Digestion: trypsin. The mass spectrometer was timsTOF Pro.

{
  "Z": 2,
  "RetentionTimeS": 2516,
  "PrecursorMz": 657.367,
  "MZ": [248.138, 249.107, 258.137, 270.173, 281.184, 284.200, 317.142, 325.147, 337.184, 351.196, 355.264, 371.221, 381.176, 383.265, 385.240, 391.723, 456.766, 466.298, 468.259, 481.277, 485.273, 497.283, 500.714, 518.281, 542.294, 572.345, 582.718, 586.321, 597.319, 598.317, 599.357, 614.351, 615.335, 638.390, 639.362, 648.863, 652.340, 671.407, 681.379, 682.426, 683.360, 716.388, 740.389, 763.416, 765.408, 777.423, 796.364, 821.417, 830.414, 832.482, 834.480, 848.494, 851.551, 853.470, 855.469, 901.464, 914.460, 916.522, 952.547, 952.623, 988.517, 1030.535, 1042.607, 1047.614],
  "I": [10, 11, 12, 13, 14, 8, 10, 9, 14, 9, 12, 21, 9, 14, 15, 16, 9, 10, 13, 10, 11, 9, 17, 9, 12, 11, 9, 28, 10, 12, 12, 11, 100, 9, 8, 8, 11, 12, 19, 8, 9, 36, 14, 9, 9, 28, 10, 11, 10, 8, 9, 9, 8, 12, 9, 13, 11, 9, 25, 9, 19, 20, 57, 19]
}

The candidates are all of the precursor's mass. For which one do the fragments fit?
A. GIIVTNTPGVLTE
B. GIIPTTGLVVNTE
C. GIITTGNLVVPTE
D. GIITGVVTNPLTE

It's A: GIIVTNTPGVLTE. Matched fragment ions of the b and y series: 10 for A, 3 for B, 4 for C and 5 for D.

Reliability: almost certain
What each peak is:
ion	m/z
y_2	249.11
y_5	518.28
y_6	615.34
y_7	716.39
y_8	830.41
y_10	1030.54
b_3	284.20
b_4	383.27
b_9	853.47
b_10	952.55
y_6-H2O	597.32
y_9-NH3	914.46
b_5-H2O	466.30
b_7-H2O	681.38
b_11-H2O	1047.61
precursor-NH3(2+)	648.86
int. TNT	317.14